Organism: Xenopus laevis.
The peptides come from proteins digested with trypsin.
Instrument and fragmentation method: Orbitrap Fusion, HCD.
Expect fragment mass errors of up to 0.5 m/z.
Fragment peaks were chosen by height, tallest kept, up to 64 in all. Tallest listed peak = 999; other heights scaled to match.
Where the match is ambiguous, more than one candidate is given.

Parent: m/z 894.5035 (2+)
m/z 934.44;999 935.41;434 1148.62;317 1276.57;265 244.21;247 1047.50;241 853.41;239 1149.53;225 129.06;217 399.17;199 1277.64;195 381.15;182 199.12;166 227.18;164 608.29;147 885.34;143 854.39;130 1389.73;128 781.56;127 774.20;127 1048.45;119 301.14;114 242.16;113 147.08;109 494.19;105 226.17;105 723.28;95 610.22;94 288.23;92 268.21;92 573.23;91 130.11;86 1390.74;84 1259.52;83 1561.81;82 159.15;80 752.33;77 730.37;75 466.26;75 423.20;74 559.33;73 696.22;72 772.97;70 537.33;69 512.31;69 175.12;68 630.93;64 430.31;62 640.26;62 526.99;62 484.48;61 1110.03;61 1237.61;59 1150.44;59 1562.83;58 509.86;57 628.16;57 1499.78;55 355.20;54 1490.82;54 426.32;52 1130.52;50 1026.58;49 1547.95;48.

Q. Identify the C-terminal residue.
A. K = lysine.

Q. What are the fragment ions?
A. {"147.08": "y1 +K", "466.26": "y3 +YR", "537.33": "y4 +A", "608.29": "y5 +A", "723.28": "y6 +D", "934.44": "y8 +PN", "1047.50": "y9 +I", "1148.62": "y10 +T", "1276.57": "y11 +Q", "1389.73": "y12 +L", "1490.82": "y13 +T", "1561.81": "y14 +A", "781.56": "y14(2+)", "227.18": "b2 +IL", "399.17": "b4 +AT", "512.31": "b5 +L", "640.26": "b6 +Q", "129.06": "y1-H2O", "1130.52": "y10-H2O", "1259.52": "y11-NH3", "381.15": "b4-H2O", "494.19": "b5-H2O", "199.12": "a2", "885.34": "precursor-H2O(2+)", "935.41": "y8+i", "1048.45": "y9+i", "1149.53": "y10+i", "1277.64": "y11+i", "1390.74": "y12+i", "1562.83": "y14+i"}

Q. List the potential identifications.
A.
1. ILATLQTIPNDAAYRK (firm, 99%)

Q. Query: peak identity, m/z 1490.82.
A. The signal at m/z 1490.82 corresponds to y13, namely the last 13 residues (TLQTIPNDAAYRK), charge 1+.

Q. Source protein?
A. NADH dehydrogenase [ubiquinone] 1 alpha subcomplex subunit 5 (XELAEV_18021044mg, A0A974HRK7), residues 31 to 46 (other genes whose proteins hold it: 1).